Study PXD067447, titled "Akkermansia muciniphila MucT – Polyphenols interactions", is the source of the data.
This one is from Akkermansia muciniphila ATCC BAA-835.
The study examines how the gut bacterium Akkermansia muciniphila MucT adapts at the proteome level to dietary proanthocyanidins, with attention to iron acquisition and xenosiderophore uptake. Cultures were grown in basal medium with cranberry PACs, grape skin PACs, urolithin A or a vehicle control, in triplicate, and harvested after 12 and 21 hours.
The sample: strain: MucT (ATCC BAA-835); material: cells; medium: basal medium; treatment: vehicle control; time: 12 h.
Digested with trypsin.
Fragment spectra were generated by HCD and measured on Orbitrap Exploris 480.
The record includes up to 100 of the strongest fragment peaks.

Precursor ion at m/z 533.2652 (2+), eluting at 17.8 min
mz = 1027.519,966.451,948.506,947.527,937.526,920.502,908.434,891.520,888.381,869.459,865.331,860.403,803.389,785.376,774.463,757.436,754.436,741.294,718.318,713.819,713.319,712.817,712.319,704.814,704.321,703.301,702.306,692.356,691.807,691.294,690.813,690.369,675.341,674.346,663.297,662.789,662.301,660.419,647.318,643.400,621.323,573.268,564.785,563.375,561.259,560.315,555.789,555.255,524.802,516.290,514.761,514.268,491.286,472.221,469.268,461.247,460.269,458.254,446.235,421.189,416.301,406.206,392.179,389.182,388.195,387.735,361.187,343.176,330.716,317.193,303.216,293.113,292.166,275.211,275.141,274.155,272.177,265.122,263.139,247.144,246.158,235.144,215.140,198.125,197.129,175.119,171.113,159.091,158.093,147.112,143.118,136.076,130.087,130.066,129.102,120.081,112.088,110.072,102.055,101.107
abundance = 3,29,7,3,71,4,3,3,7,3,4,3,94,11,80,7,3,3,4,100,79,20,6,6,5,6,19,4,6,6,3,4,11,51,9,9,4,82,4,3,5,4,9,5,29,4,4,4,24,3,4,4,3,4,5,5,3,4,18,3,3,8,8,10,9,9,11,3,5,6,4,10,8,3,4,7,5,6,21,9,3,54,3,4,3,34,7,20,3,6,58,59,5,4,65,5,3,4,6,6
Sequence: VYEIDEAAR
ID confidence: almost certain, 99%
Not ruled out: none
Mods: none | Calculated monoisotopic mass: 1064.5138 Da | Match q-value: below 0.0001 | From protein: DNA topoisomerase (ATP-hydrolyzing) (Amuc_1286, B2URM6) | Protein positions: 596-604
Fragment ions: E immonium (102.055); R-NH3 immonium (112.088); Y immonium (136.076); y1-NH3 (158.093); y1 (175.119); a2 (235.144); y2 (246.158); b2 (263.139); y3 (317.193); b3 (392.179); y4 (446.235); y5 (561.259); y6 (674.346); y7-H2O (785.376); y7 (803.389); y8 (966.451)